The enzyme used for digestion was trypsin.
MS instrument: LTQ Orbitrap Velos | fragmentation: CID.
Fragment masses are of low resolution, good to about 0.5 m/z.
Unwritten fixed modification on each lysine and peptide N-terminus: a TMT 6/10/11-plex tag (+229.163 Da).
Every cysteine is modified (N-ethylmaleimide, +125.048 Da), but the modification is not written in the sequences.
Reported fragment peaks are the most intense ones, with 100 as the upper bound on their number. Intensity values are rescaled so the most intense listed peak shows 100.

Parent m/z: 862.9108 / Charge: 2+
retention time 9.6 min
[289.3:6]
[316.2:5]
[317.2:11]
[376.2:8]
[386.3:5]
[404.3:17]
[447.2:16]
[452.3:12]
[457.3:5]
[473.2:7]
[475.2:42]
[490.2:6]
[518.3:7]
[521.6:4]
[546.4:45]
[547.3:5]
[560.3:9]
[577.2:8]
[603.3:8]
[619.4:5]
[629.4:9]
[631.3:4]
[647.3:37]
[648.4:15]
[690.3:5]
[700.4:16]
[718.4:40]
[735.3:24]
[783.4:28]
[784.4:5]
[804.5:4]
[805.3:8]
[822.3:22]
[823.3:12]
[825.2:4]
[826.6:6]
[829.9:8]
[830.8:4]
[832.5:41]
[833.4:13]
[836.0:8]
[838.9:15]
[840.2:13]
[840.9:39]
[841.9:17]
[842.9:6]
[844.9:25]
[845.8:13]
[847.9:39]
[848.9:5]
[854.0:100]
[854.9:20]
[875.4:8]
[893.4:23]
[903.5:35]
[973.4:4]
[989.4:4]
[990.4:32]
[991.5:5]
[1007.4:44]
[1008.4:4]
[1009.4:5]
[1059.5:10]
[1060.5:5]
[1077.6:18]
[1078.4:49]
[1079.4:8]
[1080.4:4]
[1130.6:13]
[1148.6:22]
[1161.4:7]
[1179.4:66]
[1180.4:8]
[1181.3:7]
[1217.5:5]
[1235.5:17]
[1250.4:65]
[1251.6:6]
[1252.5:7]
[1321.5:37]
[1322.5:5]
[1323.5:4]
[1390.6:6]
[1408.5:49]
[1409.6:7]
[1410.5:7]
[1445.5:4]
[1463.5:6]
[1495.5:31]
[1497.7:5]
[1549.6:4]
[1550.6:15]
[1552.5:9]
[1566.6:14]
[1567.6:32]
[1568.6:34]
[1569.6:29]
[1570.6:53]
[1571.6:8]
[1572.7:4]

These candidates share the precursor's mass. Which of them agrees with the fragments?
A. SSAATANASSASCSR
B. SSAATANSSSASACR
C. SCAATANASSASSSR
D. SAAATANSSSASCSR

A, peptide SSAATANASSASCSR. Matched b and y ions: 26 for A, 18 for B, 6 for C and 16 for D.

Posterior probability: 0.99
Assigned peaks: 289.3 (a1), 317.2 (b1), 376.2 (a2), 386.3 (b2-18), 404.3 (b2), 447.2 (a3), 457.3 (b3-18), 473.2 (y3-17), 475.2 (b3), 490.2 (y3), 518.3 (a4), 546.4 (b4), 547.3 (b4 iso1), 560.3 (y4-17), 577.2 (y4), 619.4 (a5), 629.4 (b5-18), 631.3 (y5-17), 647.3 (b5), 690.3 (a6), 700.4 (b6-18), 718.4 (b6), 735.3 (y6), 805.3 (y7-17), 822.3 (y7), 823.3 (y7 iso1), 832.5 (b7), 833.4 (b7 iso1), 854.0 (p-18^2), 893.4 (y8), 903.5 (b8), 973.4 (b9-17), 989.4 (y9-18), 990.4 (b9), 991.5 (b9 iso1), 1007.4 (y9), 1008.4 (y9 iso1), 1059.5 (b10-18), 1077.6 (b10), 1078.4 (y10), 1079.4 (y10 iso1), 1130.6 (b11-18), 1148.6 (b11), 1161.4 (y11-18), 1179.4 (y11), 1180.4 (y11 iso1), 1217.5 (b12-18), 1235.5 (b12), 1250.4 (y12), 1251.6 (y12 iso1), 1321.5 (y13), 1322.5 (y13 iso1), 1390.6 (y14-18), 1408.5 (y14), 1409.6 (y14 iso1), 1463.5 (b13), 1550.6 (b14)